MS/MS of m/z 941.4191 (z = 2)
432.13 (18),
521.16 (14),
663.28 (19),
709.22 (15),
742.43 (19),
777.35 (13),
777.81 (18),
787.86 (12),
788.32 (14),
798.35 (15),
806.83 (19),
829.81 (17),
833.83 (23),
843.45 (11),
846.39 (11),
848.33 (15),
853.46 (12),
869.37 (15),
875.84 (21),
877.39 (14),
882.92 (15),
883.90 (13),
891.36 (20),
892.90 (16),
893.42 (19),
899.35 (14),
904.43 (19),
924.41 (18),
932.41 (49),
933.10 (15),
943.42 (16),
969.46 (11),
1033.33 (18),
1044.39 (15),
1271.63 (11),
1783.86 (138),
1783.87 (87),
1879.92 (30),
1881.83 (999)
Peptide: STPLASPSPS[Phospho]PGRS[Phospho]PQR, very weak, 25% / STPLASPS[Phospho]PSPGRS[Phospho]PQR, very weak, 10% / STPLASPS[Phospho]PS[Phospho]PGRSPQR, very weak, 5%
Same sequence; the site is what is uncertain.
Peak labels (top candidate): 1881.83 prec; 932.41 prec-H2O++; 663.28 y(11)++; 1044.39 y(8); 877.39 y(7)

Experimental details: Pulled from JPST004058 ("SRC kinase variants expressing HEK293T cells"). Origin (species): Homo sapiens. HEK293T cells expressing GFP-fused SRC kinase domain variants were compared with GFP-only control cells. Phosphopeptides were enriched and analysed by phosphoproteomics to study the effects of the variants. Proteolytic enzyme: trypsin.